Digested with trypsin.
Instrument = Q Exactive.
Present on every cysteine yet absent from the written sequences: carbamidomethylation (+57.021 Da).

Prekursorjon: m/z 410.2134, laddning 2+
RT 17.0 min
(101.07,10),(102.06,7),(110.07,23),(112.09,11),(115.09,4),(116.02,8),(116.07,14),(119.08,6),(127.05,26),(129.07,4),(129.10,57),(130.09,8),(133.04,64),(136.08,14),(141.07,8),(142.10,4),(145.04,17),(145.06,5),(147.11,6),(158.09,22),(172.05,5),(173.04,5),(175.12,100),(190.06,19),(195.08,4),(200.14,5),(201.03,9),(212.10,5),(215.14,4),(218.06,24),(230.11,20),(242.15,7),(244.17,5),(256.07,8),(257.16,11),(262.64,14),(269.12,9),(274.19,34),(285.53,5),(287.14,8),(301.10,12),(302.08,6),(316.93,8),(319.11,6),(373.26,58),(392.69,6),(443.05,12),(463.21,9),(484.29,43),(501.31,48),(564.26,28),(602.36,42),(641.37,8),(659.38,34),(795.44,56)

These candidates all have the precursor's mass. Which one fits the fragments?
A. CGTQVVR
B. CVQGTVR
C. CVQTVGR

The answer is A. Compare the matched b and y ions: 8 for A, 3 for B and 2 for C.

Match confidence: 99%
Assigned peaks: 101.07 imm Q, 112.09 imm R-NH3, 133.04 a1, 158.09 y1-NH3, 175.12 y1, 190.06 a2, 212.10 int TQ-H2O, 218.06 b2, 230.11 int TQ, 257.16 y2-NH3, 269.12 int GTQ-H2O, 274.19 y2, 287.14 int GTQ, 301.10 b3-H2O, 319.11 b3, 373.26 y3, 484.29 y4-NH3, 501.31 y4, 602.36 y5, 641.37 y6-H2O, 659.38 y6